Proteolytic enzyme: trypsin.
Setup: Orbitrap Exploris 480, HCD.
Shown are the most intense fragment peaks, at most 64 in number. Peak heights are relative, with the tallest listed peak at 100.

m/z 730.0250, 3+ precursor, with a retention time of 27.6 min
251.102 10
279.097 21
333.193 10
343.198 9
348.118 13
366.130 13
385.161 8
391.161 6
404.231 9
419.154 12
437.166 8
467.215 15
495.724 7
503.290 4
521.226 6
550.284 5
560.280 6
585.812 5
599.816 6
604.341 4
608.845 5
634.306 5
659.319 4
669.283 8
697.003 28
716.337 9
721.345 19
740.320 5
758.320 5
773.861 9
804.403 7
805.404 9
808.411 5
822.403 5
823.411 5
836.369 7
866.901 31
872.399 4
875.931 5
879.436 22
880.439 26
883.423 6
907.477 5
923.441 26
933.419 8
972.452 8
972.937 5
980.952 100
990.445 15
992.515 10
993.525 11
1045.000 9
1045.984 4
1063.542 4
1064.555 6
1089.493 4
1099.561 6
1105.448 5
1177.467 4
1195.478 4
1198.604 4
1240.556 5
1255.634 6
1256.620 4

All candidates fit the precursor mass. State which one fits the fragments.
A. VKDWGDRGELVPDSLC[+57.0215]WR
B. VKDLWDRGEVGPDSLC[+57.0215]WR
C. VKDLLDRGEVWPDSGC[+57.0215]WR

Selected: B, VKDLWDRGEVGPDSLC[+57.0215]WR. Matching the b and y ions to the spectrum gives 11 for A, 20 for B and 6 for C.

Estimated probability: 99%
Peak identities: {"b3": 343.20, "y7^2": 467.22, "y8^2": 495.72, "y3": 521.23, "b9^2": 550.28, "b10^2": 599.82, "y4": 634.31, "y17^3": 697.00, "y12^2": 716.34, "y5": 721.35, "y13^2": 773.86, "y6": 836.37, "y14^2": 866.90, "y15^2": 923.44, "y7": 933.42, "y8-18": 972.45, "y16^2": 980.95, "y8": 990.45, "y17^2": 1045.00, "b9": 1099.56, "b10": 1198.60, "b11": 1255.63}